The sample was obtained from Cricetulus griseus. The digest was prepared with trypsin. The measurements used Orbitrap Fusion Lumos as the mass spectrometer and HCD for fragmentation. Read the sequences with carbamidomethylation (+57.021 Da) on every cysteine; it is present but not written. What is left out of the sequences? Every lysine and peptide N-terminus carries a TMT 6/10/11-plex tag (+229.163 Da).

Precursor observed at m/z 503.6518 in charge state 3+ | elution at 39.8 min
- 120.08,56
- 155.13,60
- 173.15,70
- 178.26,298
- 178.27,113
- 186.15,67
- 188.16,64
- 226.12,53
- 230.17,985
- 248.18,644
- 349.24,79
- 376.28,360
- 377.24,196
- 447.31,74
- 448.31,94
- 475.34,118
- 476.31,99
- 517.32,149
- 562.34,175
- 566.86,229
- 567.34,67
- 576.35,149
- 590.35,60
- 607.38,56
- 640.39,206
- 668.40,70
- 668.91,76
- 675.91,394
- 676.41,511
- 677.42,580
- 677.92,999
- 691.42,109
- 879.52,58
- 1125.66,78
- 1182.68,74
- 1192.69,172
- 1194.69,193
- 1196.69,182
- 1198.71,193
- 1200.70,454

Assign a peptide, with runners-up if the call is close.
1. FVNKGEK [0.99]

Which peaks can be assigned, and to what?
cleaved tag 230.17
y1 376.28
y6++ 566.86
b1 377.24
y3 562.34
y5++ 517.32
b2 476.31
a2 448.31
a1 349.24
b6++ 567.34
b3 590.35
imm F 120.08

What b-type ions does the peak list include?
b1, b2, b3 and b6.